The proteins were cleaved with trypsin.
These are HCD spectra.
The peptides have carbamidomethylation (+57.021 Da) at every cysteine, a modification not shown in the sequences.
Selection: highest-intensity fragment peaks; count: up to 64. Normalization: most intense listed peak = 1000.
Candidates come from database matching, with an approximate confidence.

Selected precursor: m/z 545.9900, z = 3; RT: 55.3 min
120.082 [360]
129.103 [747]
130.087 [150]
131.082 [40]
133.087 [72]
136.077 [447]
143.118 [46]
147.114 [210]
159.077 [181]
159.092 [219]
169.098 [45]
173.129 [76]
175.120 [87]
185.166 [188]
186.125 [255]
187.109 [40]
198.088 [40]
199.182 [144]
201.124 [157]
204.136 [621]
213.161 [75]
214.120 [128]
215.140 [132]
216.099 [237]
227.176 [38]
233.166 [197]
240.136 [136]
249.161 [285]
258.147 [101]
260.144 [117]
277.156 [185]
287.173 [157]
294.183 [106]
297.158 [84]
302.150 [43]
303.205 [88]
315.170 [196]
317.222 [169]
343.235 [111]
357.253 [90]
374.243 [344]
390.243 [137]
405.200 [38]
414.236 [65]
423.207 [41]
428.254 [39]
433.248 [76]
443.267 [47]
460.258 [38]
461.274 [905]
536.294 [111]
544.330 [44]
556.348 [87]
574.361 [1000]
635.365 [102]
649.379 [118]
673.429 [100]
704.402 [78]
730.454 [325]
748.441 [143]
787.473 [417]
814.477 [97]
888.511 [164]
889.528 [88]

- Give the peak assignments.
  y1-H2O+ at 129.10 | y1-NH3+ at 130.09 | internal TG-CO at 131.08 | immonium Y at 136.08 | y1+ at 147.11 | internal TG at 159.08 | internal VT-CO at 173.13 | internal LV-CO at 185.17 | y2-H2O+ at 186.13 | y2-NH3+ at 187.11 | internal TGG-H2O at 198.09 | internal IL-CO at 199.18 | internal VT at 201.12 | y2+ at 204.14 | internal LV at 213.16 | internal GGV at 214.12 | internal TGG at 216.10 | internal IL at 227.18 | internal VTG-H2O at 240.14 | internal YI-CO at 249.16 | internal VTG at 258.15 | b2+ at 260.14 | internal YI at 277.16 | internal VTGG at 315.17 | y3+ at 317.22 | y4+ at 374.24 | internal YIL at 390.24 | b3-H2O+ at 405.20 | b3+ at 423.21 | y5-H2O+ at 443.27 | y5+ at 461.27 | b4+ at 536.29 | y6-H2O+ at 556.35 | y6+ at 574.36 | b5+ at 649.38 | y7+ at 673.43 | y8+ at 730.45 | b6+ at 748.44 | y9+ at 787.47

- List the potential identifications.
  MKYILVTGGVISGIGK (almost certain, 99%)

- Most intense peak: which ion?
  What appears at m/z 574.361 is y6+, namely the last 6 residues (ISGIGK), charge 1+.

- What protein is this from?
  CTP synthase 1 (CTPS1, P17812), residues 1 to 16 (other genes whose proteins hold it: 1).